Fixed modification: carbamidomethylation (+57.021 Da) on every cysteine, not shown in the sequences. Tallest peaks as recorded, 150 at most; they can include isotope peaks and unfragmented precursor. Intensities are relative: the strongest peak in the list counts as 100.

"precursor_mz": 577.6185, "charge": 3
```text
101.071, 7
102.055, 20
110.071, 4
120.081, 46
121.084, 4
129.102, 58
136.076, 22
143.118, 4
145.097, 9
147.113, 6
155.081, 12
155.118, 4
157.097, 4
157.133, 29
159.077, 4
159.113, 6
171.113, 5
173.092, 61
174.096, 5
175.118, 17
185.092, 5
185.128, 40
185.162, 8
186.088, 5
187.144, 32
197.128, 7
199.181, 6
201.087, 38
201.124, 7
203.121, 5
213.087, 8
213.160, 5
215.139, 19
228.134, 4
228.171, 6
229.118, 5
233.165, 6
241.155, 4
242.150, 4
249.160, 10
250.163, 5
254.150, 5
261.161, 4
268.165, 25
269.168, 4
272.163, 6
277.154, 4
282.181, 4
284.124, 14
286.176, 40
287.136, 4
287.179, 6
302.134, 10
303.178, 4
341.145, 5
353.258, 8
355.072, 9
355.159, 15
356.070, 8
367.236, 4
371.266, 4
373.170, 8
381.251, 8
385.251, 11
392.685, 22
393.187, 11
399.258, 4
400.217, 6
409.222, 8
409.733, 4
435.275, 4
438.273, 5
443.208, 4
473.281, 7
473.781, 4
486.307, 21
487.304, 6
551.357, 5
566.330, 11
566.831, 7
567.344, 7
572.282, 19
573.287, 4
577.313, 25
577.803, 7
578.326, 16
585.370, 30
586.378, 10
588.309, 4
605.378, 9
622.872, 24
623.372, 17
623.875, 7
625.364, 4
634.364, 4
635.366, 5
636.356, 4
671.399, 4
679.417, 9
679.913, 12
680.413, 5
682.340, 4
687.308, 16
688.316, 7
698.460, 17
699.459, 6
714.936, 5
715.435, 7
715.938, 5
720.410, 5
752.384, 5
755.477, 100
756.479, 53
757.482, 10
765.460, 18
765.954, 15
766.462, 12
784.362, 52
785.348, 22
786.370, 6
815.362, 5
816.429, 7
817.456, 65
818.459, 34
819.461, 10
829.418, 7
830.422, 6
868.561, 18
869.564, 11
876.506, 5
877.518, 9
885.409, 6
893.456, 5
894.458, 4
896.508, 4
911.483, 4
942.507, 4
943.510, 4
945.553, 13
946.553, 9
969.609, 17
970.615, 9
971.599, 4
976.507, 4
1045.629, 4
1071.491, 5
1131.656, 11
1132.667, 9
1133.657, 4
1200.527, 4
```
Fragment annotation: 102.055 Imm-E, 120.081 Imm-F, 121.084 Imm-F isotope, 136.076 Imm-Y, 175.118 y1+, 187.144 a2+, 197.128 b2-H2O+, 215.139 b2+, 268.165 b3-H2O+, 269.168 b3-H2O+ isotope, 286.176 b3+, 287.136 TAN internal, 287.179 b3+ isotope, 392.685 y6++, 393.187 y6++ isotope, 400.217 b4+, 443.208 y7++, 572.282 y4+, 573.287 y4+ isotope, 682.340 b7-NH3+, 687.308 y5+, 688.316 y5+ isotope, 784.362 y6+, 885.409 y7+, 1071.491 y9-H2O+, 1200.527 y10-H2O+
Best hit: ITANLEGFTPDFSYR
Reliability: likely, 70%
Not ruled out: ITANLEGFTPDYAYR (long shot, 20%)
Another sequence also explains some of the peaks.
Neutral mass: 1729.834 Da

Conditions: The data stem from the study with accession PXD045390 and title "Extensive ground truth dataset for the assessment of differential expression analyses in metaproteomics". Protein digestion was performed with trypsin. Instrument: Orbitrap Exploris 480 (fragmentation by HCD).